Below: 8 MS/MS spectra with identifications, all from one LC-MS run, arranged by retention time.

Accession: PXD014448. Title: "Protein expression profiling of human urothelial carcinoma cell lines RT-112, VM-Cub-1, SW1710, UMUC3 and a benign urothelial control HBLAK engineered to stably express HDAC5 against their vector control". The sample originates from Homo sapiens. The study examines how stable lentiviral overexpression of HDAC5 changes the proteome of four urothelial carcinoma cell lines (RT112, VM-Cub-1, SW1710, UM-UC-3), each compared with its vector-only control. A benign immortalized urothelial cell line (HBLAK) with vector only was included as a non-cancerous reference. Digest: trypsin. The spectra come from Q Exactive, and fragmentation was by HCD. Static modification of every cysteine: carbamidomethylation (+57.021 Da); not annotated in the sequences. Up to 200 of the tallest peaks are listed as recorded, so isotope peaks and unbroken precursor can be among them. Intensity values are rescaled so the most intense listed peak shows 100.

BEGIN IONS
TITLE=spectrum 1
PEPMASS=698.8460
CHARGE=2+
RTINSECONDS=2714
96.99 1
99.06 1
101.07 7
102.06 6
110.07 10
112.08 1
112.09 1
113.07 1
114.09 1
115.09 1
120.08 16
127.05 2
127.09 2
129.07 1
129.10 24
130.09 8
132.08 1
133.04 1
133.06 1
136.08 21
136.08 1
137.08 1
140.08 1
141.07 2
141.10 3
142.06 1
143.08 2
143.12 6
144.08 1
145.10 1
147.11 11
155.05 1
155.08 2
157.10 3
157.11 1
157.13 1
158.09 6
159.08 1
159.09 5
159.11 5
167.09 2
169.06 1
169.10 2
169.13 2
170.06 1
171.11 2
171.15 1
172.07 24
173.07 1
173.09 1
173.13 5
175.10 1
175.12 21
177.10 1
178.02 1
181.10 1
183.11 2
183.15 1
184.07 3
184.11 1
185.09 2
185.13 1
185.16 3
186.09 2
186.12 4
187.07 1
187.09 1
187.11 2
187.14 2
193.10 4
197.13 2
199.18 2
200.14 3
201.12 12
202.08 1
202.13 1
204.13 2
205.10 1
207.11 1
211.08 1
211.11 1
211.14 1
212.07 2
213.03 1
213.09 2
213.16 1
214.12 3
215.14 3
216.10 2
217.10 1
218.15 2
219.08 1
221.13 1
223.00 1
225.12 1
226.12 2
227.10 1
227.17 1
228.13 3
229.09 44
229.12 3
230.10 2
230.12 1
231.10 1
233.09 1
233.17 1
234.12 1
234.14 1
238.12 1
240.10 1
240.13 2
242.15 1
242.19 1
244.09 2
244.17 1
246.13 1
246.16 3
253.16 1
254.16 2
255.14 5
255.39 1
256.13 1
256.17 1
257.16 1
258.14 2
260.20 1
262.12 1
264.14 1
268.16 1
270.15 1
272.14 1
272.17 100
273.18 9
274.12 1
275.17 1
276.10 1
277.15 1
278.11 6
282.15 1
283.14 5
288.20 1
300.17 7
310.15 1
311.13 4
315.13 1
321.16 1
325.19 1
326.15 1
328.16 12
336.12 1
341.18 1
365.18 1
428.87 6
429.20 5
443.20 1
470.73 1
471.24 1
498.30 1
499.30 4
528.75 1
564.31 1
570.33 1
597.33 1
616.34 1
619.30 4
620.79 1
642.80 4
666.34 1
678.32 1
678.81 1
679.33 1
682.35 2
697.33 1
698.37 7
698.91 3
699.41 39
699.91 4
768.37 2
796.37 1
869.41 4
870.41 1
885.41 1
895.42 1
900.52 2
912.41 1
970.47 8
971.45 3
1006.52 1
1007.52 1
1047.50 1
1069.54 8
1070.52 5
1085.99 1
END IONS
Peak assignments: 175.12 [y1 +R], 272.17 [y2 +P], 768.37 [y6], 869.41 [y7 +T], 970.47 [y8 +T], 1069.54 [y9 +V], 172.07 [b2 +NG], 229.09 [b3 +G], 328.16 [b4 +V], 157.11 [y1-H2O], 158.09 [y1-NH3], 254.16 [y2-H2O], 255.14 [y2-NH3], 155.05 [b2-NH3], 211.08 [b3-H2O], 212.07 [b3-NH3], 310.15 [b4-H2O], 311.13 [b4-NH3], 682.35 [b8-H2O], 144.08 [a2], 300.17 [a4], 129.10 [int. GV-CO], 145.10 [int. TA-CO], 155.08 [int. TA-H2O], 157.10 [int. GV], 173.09 [int. TA], 173.13 [int. VT-CO], 183.11 [int. VT-H2O], 185.09 [int. DP-CO], 201.12 [int. VT], 213.09 [int. DP], 214.12 [int. GGV], 256.17 [int. GVV], 112.09 [immonium R-NH3], 120.08 [immonium F], 136.08 [immonium Y], 137.08 [immonium Y+i], 173.07 [b2+i], 202.13 [int. VT+i], 230.10 [b3+i], 273.18 [y2+i], 870.41 [y7+i]
First choice: NGGVVTTAFYDPR
ID confidence: confident, 99%
PTMs: none | Matched intensity: 53% | Cleavages seen: 8 of 12 | Order not fixed by the main ion series: N1-G2, A8-D11

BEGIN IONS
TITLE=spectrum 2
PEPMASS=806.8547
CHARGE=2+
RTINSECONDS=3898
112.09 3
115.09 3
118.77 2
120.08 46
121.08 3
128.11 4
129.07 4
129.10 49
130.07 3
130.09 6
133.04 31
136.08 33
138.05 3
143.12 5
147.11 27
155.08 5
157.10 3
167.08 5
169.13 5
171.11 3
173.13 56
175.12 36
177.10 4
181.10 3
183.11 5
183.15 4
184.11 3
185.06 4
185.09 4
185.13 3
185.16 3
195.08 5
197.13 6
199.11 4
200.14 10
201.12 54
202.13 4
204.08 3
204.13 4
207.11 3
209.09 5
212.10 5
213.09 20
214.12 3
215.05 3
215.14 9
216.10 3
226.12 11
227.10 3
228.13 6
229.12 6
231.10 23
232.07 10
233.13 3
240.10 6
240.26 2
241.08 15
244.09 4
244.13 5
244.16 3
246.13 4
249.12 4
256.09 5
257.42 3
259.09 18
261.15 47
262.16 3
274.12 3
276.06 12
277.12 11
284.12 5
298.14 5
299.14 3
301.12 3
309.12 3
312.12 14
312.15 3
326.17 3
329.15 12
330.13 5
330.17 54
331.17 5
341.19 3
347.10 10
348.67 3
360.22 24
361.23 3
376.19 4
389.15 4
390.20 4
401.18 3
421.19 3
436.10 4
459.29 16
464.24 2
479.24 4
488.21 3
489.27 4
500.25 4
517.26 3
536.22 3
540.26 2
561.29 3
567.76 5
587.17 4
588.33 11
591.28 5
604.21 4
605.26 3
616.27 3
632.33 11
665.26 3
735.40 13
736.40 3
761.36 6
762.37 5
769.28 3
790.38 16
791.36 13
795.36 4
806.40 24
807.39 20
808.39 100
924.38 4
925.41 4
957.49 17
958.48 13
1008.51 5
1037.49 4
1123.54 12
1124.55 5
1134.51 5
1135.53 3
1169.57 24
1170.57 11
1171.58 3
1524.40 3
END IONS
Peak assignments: 147.11 [y1 +K], 261.15 [y2 +N], 360.22 [y3 +V], 459.29 [y4 +V], 588.33 [y5 +E], 735.40 [y6 +F], 1008.51 [y8 +CL], 1123.54 [y9 +D], 259.09 [b2 +EE], 330.13 [b3 +A], 129.10 [y1-H2O], 130.09 [y1-NH3], 244.13 [y2-NH3], 241.08 [b2-H2O], 312.12 [b3-H2O], 587.17 [b5-H2O], 231.10 [a2], 347.10 [int. ACD], 376.19 [int. FEV], 389.15 [int. DCL], 390.20 [int. LFE], 436.10 [int. CDC], 489.27 [int. LFEV], 536.22 [int. DCLF], 120.08 [immonium F], 133.04 [immonium C(cam)], 121.08 [immonium F+i], 262.16 [y2+i], 361.23 [y3+i], 736.40 [y6+i], 1124.55 [y9+i]
First choice: EEACDCLFEVVNK
ID confidence: confident, 99%
PTMs: only the fixed ones | Matched intensity: 32% | Cleavages seen: 10 of 12 | Order not fixed by the main ion series: C6-L7

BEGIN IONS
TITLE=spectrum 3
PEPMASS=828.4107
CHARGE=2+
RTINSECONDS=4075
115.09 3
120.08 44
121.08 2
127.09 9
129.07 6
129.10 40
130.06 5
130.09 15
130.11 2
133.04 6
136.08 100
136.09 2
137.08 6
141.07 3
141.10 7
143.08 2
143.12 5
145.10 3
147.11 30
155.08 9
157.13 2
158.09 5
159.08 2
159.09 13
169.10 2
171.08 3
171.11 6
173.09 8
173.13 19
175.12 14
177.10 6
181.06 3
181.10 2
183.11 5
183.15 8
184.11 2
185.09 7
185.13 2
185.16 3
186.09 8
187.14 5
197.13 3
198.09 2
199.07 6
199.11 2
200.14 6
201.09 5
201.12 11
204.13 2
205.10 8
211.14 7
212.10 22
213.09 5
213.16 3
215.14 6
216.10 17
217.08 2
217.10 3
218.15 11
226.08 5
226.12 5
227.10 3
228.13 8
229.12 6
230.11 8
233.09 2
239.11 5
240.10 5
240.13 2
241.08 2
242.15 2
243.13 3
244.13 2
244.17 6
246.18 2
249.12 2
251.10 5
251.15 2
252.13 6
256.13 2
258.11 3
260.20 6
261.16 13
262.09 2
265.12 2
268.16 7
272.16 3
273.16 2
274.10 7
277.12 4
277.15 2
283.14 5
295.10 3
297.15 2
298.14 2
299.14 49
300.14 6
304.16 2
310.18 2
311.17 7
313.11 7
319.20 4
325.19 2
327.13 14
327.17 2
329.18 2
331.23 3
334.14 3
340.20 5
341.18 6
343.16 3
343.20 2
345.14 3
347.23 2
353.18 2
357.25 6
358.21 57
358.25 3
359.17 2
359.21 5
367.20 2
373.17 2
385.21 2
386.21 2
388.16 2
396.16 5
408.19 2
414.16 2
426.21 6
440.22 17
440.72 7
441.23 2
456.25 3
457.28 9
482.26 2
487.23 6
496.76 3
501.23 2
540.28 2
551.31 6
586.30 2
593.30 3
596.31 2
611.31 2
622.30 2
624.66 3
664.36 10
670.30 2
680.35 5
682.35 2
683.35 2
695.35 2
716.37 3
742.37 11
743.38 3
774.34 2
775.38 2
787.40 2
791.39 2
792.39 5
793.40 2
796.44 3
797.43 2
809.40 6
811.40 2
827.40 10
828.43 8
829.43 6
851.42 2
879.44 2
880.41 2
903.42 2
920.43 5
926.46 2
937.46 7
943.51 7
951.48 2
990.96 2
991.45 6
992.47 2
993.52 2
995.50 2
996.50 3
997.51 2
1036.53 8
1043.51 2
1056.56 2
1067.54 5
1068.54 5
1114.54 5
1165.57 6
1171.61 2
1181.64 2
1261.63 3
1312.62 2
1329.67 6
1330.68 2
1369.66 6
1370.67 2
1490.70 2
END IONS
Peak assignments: 147.11 [y1 +K], 261.16 [y2 +N], 358.21 [y3 +P], 457.28 [y4 +V], 716.37 [y6 +CV], 943.51 [y8 +NL], 1171.61 [y10 +DI], 586.30 [y10²⁺], 1329.67 [y12 +SA], 327.13 [b2 +YY], 414.16 [b3 +S], 129.10 [y1-H2O], 130.09 [y1-NH3], 244.13 [y2-NH3], 340.20 [y3-H2O], 341.18 [y3-NH3], 926.46 [y8-NH3], 396.16 [b3-H2O], 299.14 [a2], 274.10 [int. SAD], 311.17 [int. VPN], 388.16 [int. NLC], 456.25 [int. DINL], 487.23 [int. NLCV], 133.04 [immonium C(cam)], 136.08 [immonium Y], 130.11 [y1-H2O+i], 137.08 [immonium Y+i], 300.14 [a2+i], 359.21 [y3+i], 1330.68 [y12+i]
First choice: YYSADINLCVVPNK
ID confidence: probable, 90%
PTMs: only the fixed ones | Matched intensity: 35% | Cleavages seen: 9 of 13 | Order not fixed by the main ion series: D5-I6, N7-L8, C9-V10

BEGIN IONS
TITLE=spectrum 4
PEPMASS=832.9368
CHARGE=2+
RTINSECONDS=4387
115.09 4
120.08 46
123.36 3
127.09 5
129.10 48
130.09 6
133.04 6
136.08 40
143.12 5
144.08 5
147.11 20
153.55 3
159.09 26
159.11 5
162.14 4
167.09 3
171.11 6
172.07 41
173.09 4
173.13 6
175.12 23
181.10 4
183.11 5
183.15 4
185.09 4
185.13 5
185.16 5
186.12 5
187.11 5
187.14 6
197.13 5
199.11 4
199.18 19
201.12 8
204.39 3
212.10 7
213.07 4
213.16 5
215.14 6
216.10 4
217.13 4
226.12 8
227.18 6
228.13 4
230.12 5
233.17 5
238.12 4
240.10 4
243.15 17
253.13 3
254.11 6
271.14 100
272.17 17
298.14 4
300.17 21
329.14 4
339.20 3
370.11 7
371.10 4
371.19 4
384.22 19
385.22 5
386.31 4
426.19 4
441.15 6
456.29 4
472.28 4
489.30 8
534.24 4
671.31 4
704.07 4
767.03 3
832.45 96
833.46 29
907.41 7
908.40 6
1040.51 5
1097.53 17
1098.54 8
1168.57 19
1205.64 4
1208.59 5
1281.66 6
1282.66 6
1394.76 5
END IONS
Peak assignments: 147.11 [y1 +K], 489.30 [y5], 1040.51 [y9], 1097.53 [y10 +G], 1168.57 [y11 +A], 1281.66 [y12 +I], 172.07 [b2 +NG], 271.14 [b3 +V], 384.22 [b4 +I], 129.10 [y1-H2O], 130.09 [y1-NH3], 201.12 [y2-NH3], 472.28 [y5-NH3], 253.13 [b3-H2O], 254.11 [b3-NH3], 144.08 [a2], 243.15 [a3], 185.13 [int. IA], 185.16 [int. VI-CO], 187.14 [int. TL-CO], 197.13 [int. TL-H2O], 199.18 [int. II-CO], 213.16 [int. VI], 215.14 [int. TL], 227.18 [int. II], 133.04 [immonium C(cam)], 136.08 [immonium Y], 385.22 [b4+i], 1098.54 [y10+i], 1282.66 [y12+i]
First choice: NGVIIAGYCVEGTLAK
ID confidence: confident, 99%
PTMs: only the fixed ones | Matched intensity: 49% | Cleavages seen: 8 of 15 | Order not fixed by the main ion series: N1-G2, Y8-E11, G12-A15

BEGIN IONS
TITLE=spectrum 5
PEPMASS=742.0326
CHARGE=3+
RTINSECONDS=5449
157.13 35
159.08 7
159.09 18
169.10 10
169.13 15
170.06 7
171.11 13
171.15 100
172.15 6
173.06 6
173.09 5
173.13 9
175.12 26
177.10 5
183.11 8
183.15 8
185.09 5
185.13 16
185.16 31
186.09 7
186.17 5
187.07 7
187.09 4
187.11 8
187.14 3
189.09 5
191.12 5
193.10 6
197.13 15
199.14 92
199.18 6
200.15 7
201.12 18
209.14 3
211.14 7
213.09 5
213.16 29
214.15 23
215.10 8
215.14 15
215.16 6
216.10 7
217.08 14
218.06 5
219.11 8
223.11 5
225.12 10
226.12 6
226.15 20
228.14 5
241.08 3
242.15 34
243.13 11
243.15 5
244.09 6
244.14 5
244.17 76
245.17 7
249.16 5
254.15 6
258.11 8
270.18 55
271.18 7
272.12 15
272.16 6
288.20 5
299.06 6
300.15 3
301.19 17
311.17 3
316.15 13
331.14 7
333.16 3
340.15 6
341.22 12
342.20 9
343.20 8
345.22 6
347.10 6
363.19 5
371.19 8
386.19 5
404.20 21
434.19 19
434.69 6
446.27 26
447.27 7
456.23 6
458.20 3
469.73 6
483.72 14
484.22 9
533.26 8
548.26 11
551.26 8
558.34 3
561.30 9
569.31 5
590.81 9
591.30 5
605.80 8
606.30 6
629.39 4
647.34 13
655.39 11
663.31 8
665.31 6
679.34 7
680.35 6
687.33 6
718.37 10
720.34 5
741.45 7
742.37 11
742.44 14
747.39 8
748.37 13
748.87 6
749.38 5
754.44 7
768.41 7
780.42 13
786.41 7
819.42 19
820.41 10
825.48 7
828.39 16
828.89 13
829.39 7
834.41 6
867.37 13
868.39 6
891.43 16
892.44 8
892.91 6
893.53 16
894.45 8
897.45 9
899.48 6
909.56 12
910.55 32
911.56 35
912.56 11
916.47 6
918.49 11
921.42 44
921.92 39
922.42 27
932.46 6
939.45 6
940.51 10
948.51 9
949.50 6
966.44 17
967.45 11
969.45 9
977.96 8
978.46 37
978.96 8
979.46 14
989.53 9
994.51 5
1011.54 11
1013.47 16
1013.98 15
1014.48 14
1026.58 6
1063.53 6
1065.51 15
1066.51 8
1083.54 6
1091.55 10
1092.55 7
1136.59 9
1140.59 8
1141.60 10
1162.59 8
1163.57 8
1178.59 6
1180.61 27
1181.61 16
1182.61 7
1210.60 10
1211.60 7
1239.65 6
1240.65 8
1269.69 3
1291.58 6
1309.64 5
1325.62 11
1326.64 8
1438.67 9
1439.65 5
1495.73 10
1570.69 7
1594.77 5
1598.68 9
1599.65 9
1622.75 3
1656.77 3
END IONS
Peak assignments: 244.17 [y2 +PK], 404.20 [y3 +C], 551.26 [y4 +F], 948.51 [y7 +RLQ], 1063.53 [y8 +D], 1210.60 [y9 +F], 605.80 [y9²⁺], 1325.62 [y10 +D], 663.31 [y10²⁺], 1495.73 [y12 +GL], 748.37 [y12²⁺], 828.39 [y13²⁺ +C], 892.91 [y14²⁺ +E], 921.42 [y15²⁺ +G], 977.96 [y16²⁺ +I], 199.14 [b2 +VV], 270.18 [b3 +A], 226.15 [y2-H2O], 386.19 [y3-H2O], 969.45 [y16-NH3²⁺], 171.15 [a2], 242.15 [int. AIG], 300.15 [int. IGE], 331.14 [int. CGL], 341.22 [int. VAIG], 347.10 [int. GEC], 371.19 [int. AIGE], 172.15 [a2+i], 200.15 [b2+i], 243.15 [int. AIG+i], 245.17 [y2+i], 271.18 [b3+i], 606.30 [y9²⁺+i], 748.87 [y12²⁺+i], 828.89 [y13²⁺+i], 829.39 [y13²⁺+2i], 921.92 [y15²⁺+i], 922.42 [y15²⁺+2i], 1211.60 [y9+i]
First choice: VVAIGECGLDFDRLQFCPK
ID confidence: confident, 99%
PTMs: only the fixed ones | Matched intensity: 32% | Cleavages seen: 13 of 18 | Order not fixed by the main ion series: G8-L9, R13-Q15, P18-K19

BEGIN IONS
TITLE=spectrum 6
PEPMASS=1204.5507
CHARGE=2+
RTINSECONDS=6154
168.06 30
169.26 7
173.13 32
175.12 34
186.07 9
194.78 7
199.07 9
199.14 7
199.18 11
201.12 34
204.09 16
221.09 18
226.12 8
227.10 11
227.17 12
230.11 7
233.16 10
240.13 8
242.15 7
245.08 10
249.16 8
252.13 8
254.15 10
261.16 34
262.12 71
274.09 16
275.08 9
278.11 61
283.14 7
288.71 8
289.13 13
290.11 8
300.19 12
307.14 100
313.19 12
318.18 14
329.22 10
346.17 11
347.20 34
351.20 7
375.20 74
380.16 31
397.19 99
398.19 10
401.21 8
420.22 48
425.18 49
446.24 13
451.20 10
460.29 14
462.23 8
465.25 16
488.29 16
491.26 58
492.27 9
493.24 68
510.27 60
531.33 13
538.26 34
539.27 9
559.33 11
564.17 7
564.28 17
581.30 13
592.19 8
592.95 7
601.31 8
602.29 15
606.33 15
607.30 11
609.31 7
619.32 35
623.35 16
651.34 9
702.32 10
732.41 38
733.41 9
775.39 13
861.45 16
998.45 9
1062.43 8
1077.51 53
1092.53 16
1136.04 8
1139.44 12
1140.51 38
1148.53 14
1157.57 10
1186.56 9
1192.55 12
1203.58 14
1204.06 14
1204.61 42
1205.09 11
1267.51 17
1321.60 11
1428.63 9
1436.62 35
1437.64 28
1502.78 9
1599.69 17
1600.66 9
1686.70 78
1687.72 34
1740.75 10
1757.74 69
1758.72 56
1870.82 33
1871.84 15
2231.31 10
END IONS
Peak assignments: 307.14 [y2 +CK], 420.22 [y3 +I], 491.26 [y4 +A], 619.32 [y5 +Q], 732.41 [y6 +L], 861.45 [y7 +E], 1077.51 [y9 +SE], 1192.55 [y10 +D], 1321.60 [y11 +E], 1436.62 [y12 +D], 1599.69 [y13 +Y], 1686.70 [y14 +S], 1757.74 [y15 +A], 1870.82 [y16 +L], 221.09 [b2 +YG], 278.11 [b3 +G], 425.18 [b4 +F], 538.26 [b5 +L], 651.34 [b6 +L], 289.13 [y2-H2O], 290.11 [y2-NH3], 602.29 [y5-NH3], 1740.75 [y15-NH3], 397.19 [a4], 510.27 [a5], 623.35 [a6], 262.12 [int. GGF], 313.19 [int. LQA], 318.18 [int. GFL], 375.20 [int. GGFL], 398.19 [a4+i], 492.27 [y4+i], 539.27 [b5+i], 733.41 [y6+i], 1437.64 [y12+i], 1758.72 [y15+i], 1871.84 [y16+i]
First choice: YGGFLLASYDEDSEELQAICK
ID confidence: confident, 99%
PTMs: only the fixed ones | Matched intensity: 55% | Cleavages seen: 17 of 20 | Order not fixed by the main ion series: Y1-G2, S13-E14, C20-K21

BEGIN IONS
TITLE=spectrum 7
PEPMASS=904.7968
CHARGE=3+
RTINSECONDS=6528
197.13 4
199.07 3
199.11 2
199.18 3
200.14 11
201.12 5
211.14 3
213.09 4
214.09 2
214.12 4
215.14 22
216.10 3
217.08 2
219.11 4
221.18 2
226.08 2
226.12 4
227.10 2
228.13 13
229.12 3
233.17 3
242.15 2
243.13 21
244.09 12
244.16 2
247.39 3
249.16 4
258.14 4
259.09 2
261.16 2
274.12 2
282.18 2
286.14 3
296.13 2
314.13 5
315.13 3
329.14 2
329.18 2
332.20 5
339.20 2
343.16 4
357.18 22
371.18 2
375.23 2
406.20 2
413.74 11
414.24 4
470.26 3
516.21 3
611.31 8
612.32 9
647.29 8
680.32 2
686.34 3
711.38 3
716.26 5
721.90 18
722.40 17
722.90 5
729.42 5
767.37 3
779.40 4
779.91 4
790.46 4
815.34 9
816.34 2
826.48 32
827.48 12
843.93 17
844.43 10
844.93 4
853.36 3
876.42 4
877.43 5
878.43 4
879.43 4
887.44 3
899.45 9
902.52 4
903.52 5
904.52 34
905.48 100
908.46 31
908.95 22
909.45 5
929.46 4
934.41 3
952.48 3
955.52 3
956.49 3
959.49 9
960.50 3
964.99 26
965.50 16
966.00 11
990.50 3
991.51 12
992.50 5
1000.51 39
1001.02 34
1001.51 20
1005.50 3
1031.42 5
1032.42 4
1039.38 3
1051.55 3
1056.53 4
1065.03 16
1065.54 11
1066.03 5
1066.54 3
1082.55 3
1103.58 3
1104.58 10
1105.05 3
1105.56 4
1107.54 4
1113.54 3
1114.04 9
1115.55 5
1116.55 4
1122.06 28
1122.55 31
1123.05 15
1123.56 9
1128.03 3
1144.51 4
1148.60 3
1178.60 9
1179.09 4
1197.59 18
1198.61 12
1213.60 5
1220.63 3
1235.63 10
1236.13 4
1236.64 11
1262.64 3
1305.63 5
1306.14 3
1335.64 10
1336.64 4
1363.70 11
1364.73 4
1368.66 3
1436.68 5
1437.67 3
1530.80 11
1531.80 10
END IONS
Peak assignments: 647.29 [y5], 721.90 [y12²⁺], 779.40 [y13²⁺ +D], 843.93 [y14²⁺ +E], 908.46 [y15²⁺ +E], 964.99 [y16²⁺ +I], 1000.51 [y17²⁺ +A], 1065.03 [y18²⁺ +E], 1122.06 [y19²⁺ +N], 1178.60 [y20²⁺ +L], 1235.63 [y21²⁺ +N], 243.13 [b2 +LE], 357.18 [b3 +N], 470.26 [b4 +L], 899.45 [y7-NH3], 1213.60 [y10-NH3], 956.49 [y16-NH3²⁺], 991.51 [y17-H2O²⁺], 1056.53 [y18-NH3²⁺], 1113.54 [y19-NH3²⁺], 767.37 [b7-NH3], 215.14 [a2], 329.18 [a3], 199.11 [int. PT], 200.14 [int. NL-CO], 201.12 [int. DI-CO], 216.10 [int. QS], 226.08 [int. EN-H2O], 228.13 [int. NL], 229.12 [int. DI], 244.09 [int. EN], 259.09 [int. EE], 722.40 [y12²⁺+i], 722.90 [y12²⁺+2i], 779.91 [y13²⁺+i], 844.43 [y14²⁺+i], 844.93 [y14²⁺+2i], 908.95 [y15²⁺+i], 909.45 [y15²⁺+2i], 965.50 [y16²⁺+i], 966.00 [y16²⁺+2i], 1001.02 [y17²⁺+i], 1001.51 [y17²⁺+2i], 1065.54 [y18²⁺+i], 1066.03 [y18²⁺+2i], 1066.54 [y18²⁺+3i], 1122.55 [y19²⁺+i], 1123.05 [y19²⁺+2i], 1123.56 [y19²⁺+3i], 1236.13 [y21²⁺+i], 1236.64 [y21²⁺+2i]
First choice: LENLNEAIEEDIVQSVLRPTNCR
ID confidence: confident, 99%
PTMs: only the fixed ones | Matched intensity: 51% | Cleavages seen: 11 of 22 | Order not fixed by the main ion series: L1-E2, I12-R18, P19-R23

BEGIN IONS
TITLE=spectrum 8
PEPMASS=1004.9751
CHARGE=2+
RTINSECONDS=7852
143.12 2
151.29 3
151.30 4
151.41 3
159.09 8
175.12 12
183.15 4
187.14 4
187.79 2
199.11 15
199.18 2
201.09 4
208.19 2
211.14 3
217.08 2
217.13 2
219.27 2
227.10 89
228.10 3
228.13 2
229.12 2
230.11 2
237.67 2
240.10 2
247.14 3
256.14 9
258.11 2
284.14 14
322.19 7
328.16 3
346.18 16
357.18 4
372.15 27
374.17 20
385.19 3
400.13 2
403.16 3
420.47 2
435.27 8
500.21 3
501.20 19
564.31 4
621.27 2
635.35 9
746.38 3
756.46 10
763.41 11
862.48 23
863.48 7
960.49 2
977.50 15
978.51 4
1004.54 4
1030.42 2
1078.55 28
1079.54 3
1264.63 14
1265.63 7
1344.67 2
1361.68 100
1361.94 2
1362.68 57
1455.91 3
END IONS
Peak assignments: 175.12 [y1 +R], 322.19 [y2 +F], 435.27 [y3 +I], 564.31 [y4 +E], 635.35 [y5 +A], 763.41 [y6 +Q], 862.48 [y7 +V], 977.50 [y8 +D], 1078.55 [y9 +T], 1264.63 [y10 +W], 1361.68 [y11 +P], 372.15 [b3 +[-17.0265]-QYP], 501.20 [b4 +E], 746.38 [y6-NH3], 960.49 [y8-NH3], 1344.67 [y11-NH3], 199.11 [int. PE-CO], 201.09 [int. AE], 217.08 [int. TD], 227.10 [int. PE], 228.13 [int. VQ], 256.14 [int. PW-CO], 284.14 [int. PW], 374.17 [int. PEF], 385.19 [int. PWT], 403.16 [int. WTD], 500.21 [int. PWTD], 159.09 [immonium W], 228.10 [int. PE+i], 863.48 [y7+i], 978.51 [y8+i], 1265.63 [y10+i], 1362.68 [y11+i]
First choice: [-17.0265]-QYPEFPWTDVQAEIFR
ID confidence: confident, 99%
PTMs: cyclisation to pyroglutamate on the N-terminus | Matched intensity: 85% | Cleavages seen: 13 of 15 | Order not fixed by the main ion series: Q1-P3